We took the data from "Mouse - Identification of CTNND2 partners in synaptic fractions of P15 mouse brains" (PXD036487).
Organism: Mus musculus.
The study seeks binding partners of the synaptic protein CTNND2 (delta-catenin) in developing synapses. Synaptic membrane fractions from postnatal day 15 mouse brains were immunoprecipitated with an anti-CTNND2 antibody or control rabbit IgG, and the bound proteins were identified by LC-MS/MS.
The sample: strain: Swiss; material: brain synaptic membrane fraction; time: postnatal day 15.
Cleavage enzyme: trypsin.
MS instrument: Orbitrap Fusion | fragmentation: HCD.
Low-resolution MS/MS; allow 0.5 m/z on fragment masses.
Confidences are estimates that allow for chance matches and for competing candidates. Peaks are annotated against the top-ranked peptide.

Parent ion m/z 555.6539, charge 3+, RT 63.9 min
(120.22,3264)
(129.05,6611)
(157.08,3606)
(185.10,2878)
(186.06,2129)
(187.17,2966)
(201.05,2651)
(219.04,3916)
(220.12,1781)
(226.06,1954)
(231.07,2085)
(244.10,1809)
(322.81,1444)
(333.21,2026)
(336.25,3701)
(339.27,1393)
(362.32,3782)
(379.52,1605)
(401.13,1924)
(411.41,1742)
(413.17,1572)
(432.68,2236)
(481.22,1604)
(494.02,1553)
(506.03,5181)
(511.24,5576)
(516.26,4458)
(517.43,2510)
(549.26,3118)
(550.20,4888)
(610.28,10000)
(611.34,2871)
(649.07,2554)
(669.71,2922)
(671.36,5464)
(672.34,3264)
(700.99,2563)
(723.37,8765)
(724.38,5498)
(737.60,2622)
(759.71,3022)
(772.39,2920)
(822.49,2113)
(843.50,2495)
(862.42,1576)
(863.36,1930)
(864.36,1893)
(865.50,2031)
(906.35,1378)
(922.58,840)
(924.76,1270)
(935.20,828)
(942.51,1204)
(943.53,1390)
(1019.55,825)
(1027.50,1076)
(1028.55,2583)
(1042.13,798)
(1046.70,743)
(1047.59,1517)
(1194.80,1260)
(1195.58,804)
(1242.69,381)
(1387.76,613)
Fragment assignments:
129.05 → a1+ or y1-H2O+
226.06 → a2+
333.21 → y2+
336.25 → y6++
362.32 → b7++
413.17 → y8-H2O++
511.24 → b5+
610.28 → b6+ or b13++
671.36 → y6+
723.37 → b7+
759.71 → b15++
772.39 → y7+
822.49 → b8+
843.50 → y8+
942.51 → y9+
Peptide call: RPAADVLVATPGALWK - high
Molecular formula: C77H125N21O20; Calculated monoisotopic mass: 1663.9410 Da; Matched intensity: 36%; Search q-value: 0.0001; Source protein: Probable ATP-dependent RNA helicase DDX28 (Ddx28, Q9CWT6); Location: 253-268; Protein's organism: Mus musculus; Observed mass: 1663.940 Da